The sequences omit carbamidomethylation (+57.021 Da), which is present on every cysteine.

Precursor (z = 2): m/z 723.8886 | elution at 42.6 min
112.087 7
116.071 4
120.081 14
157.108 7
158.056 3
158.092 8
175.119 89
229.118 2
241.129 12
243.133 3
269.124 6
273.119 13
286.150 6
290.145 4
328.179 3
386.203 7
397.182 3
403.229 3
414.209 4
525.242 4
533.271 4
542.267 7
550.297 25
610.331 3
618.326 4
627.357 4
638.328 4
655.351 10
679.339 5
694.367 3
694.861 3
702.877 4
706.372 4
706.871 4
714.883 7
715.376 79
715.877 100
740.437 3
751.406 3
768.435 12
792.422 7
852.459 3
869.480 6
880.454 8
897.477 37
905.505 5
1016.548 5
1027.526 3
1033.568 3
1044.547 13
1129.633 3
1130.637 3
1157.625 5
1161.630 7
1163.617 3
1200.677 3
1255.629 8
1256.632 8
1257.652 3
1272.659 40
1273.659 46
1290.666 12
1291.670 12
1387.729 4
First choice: REQQLLEFLDR - 99%
PTMs: none
Formula: C63H103N19O20
Calculated monoisotopic mass: 1445.7627 Da
Mass error: -0.0 ppm
Matched intensity: 92%
Bonds covered: 10 of 10
Source protein: Tetratricopeptide repeat protein 5 (TTC5, Q8N0Z6)
Position in protein: 263-273
Protein's organism: Homo sapiens
Neutral mass: 1445.763 Da
Peak identities: immonium R-NH3 at 112.087, immonium F at 120.081, y1-H2O at 157.108, y1-NH3 at 158.092, y1 at 175.119, int(LD) at 229.118, int(LE) at 243.133, b2-NH3 at 269.124, y2-NH3 at 273.119, b2 at 286.150, y2 at 290.145, b5^2 at 328.179, y3-NH3 at 386.203, b3-NH3 at 397.182, y3 at 403.229, b3 at 414.209, b4-NH3 at 525.242, y4-NH3 at 533.271, b4 at 542.267, y4 at 550.297, a5 at 627.357, b5-NH3 at 638.328, b5 at 655.351, y5 at 679.339, p-H2O^2 at 714.883, p-NH3^2 at 715.376, p-NH3^2 13C at 715.877, a6 at 740.437, b6-NH3 at 751.406, b6 at 768.435, y6 at 792.422, a7 at 869.480, b7-NH3 at 880.454, b7 at 897.477, y7 at 905.505, y8-NH3 at 1016.548, b8-NH3 at 1027.526, y8 at 1033.568, b8 at 1044.547, a9 at 1129.633, a9 13C at 1130.637, b9 at 1157.625, y9 at 1161.630, b10-NH3 at 1255.629, b10-NH3 13C at 1256.632, b10 at 1272.659, b10 13C at 1273.659, y10 at 1290.666, y10 13C at 1291.670

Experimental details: The sample originates from Homo sapiens. Precursors were fragmented using HCD.